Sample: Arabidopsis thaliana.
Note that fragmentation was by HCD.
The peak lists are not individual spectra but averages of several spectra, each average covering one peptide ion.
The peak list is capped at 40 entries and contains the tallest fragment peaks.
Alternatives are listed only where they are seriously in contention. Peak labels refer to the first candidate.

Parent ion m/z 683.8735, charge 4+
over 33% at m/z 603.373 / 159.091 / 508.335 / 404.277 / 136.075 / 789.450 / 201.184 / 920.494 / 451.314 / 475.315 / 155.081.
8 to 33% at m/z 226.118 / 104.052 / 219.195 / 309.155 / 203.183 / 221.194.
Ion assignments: y1+ 451.314; y2+ 508.335; b1+ 404.277; b2+ 475.315; b3+ 603.373; b4+ 789.450; b5+ 920.494; PG internal 155.081; PGA internal 226.118; imm. M 104.052; imm. Y 136.075; imm. W 159.091
Sequence: [iTRAQ8plex]-VAQWMLQVPGATSYMGSIGK[iTRAQ8plex]
How sure: 0.90
Other possibilities: n/a
PTMs: an iTRAQ 8-plex tag on the N-terminus and an iTRAQ 8-plex tag on K20
Elemental formula: C109[13C]14H198N30[15N]2O33S2
Bond coverage: 7 of 19
Protein match: Adenosine kinase 1 (ADK1, Q9SF85)
Location: 73-92
Species: Arabidopsis thaliana
Order not shown by the fragments: L6-I18